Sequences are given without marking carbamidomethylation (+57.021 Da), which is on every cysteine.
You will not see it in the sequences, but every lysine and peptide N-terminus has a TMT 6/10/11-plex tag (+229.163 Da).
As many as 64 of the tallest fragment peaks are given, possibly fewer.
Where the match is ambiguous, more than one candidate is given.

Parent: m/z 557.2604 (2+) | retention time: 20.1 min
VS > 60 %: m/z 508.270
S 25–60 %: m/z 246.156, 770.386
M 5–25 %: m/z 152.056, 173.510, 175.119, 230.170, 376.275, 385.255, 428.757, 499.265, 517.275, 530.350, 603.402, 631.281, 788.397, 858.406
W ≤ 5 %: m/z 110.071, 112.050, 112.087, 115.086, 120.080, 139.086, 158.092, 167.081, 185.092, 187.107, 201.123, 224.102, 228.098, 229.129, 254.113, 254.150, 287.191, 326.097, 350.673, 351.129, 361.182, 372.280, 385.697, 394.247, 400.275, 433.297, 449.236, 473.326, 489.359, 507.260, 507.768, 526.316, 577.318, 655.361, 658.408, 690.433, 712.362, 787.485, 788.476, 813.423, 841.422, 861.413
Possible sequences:
1) GIGS[Phospho]EDAR (prob. 99%)
PTMs: phosphorylation on S4
Elemental formula: C39[13C]4H74N12[15N]O19P
Monoisotopic mass: 1112.5066 Da
Precursor mass error: -0.3 ppm
Cleavages seen: 5 of 7
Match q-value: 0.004
Protein: Craniofacial development protein 1 (CFDP1, Q9UEE9)
Residues: 99-106
Protein's organism: Homo sapiens
Observed mass: 1112.506 Da
Labelled peaks: y1 175.119; y2 246.156; y3 361.182; b1 287.191; b2 400.275; y1-NH3 158.092; y2-NH3 229.129; b4-H3PO4 526.316; b5-H3PO4 655.361; b6-H3PO4 770.386; b7-H3PO4 841.422; a2 372.280; precursor-H3PO4 2+ 508.270; imm R-NH3 112.087; cleaved tag 230.170

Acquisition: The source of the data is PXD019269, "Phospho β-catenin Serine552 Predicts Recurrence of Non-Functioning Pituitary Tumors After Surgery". In terms of species, the sample is from Homo sapiens. Recorded for this sample: material: pituitary tumour tissue; clinical group: non-functioning pituitary tumour; extract: TiO2 phosphopeptide enrichment; tmt channels: non-invasive/non-recurrent (126), invasive (127, 129), recurrent (130); fraction: bRPLC fraction 3. The protease used was trypsin. Spectra from LTQ Orbitrap, fragmentation method HCD.